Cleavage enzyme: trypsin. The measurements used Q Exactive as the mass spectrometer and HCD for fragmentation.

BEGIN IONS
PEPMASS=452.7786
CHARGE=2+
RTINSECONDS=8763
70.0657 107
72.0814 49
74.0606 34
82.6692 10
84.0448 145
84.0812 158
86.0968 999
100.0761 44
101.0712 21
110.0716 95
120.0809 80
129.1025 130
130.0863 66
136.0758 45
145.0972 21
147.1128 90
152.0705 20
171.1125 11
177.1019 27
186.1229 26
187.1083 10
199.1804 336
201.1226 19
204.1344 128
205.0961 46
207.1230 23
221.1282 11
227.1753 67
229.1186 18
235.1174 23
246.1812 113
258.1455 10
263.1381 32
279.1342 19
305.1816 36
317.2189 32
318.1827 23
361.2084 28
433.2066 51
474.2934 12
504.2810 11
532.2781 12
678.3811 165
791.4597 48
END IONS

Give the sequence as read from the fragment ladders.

The neutral mass of the precursor (m/z 452.7786, 2+) is 903.543 Da.

y fragments, read from the C-terminus, starting with one water and one proton (19.018):
y1 147.1128: +128.0950 = K
y2 246.1812: +99.0684 = V
y3 361.2084: +115.0272 = D
y4 474.2934: +113.0850 = L/I
y6 678.3811: +204.0877 = maybe F + G; order not shown
y7 791.4597: +113.0786 = L/I
From the last y ion to the intact peptide (MH+): 113.09 = L/I

The steps fix LL[gap 204.0877]LDVK, where a mass stands for residues that they leave open. L stands for leucine or isoleucine, which have the same mass.

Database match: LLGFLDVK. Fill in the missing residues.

204.0877 Da is GF, whose residues add up to 204.090.
The whole peptide comes to 903.543 Da, against 903.543 measured.

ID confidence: 99%
Fragment matches: 72.0814 [imm V]; 84.0812 [imm K-NH3]; 86.0968 [imm L/I]; 120.0809 [imm F]; 129.1025 [y1-H2O]; 130.0863 [y1-NH3]; 147.1128 [y1]; 171.1125 [internal LG]; 177.1019 [internal GF-CO]; 199.1804 [a2]; 201.1226 [internal LD-CO]; 205.0961 [internal GF]; 227.1753 [b2]; 229.1186 [internal LD]; 246.1812 [y2]; 318.1827 [internal LGF]; 361.2084 [y3]; 433.2066 [internal GFLD]; 474.2934 [y4]; 678.3811 [y6]; 791.4597 [y7]